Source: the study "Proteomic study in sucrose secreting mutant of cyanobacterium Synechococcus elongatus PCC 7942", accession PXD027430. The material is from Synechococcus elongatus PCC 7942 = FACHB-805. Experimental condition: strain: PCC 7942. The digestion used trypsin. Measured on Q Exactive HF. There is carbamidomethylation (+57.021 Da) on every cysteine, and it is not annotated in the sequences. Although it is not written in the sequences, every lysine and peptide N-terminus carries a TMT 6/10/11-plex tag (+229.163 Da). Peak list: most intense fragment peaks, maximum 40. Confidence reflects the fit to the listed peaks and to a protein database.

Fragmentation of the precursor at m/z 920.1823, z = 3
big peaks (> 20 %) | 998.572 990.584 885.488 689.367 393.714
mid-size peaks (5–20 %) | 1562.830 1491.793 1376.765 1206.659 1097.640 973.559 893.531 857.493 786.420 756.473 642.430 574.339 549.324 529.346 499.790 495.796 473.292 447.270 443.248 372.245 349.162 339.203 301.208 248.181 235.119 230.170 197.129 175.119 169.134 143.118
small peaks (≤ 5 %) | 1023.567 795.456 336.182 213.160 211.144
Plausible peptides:
1) AATTDPVIVVADGITDPHNLGAIIR - confident, 99%
Modifications: only the fixed ones | Theoretical neutral mass: 2757.5228 Da | Matched intensity: 80% | Bond coverage: 19 of 24 | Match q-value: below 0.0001
Fragment ions:
- y(9), 990.584
- b(5), 689.367
- b(7), 885.488
- b(8), 998.572
- y(7), 756.473
- y(1), 175.119
- intact tag, 230.170
- internal PH, 235.119
- internal PV-28, 169.134
- b(6), 786.420
- y(5), 529.346
- y(9)^2+, 495.796
- internal PV, 197.129
- y(13), 1376.765
- a(7), 857.493
- y(6), 642.430
- y(8)^2+, 447.270
- b(9), 1097.640
- y(11), 1206.659
- y(15), 1562.830
- b(3), 473.292
- b(2), 372.245
- b(4), 574.339
- y(9)-17, 973.559
- b(1), 301.208
- y(14), 1491.793
- y(8), 893.531
- internal PHN, 349.162
- internal VI, 213.160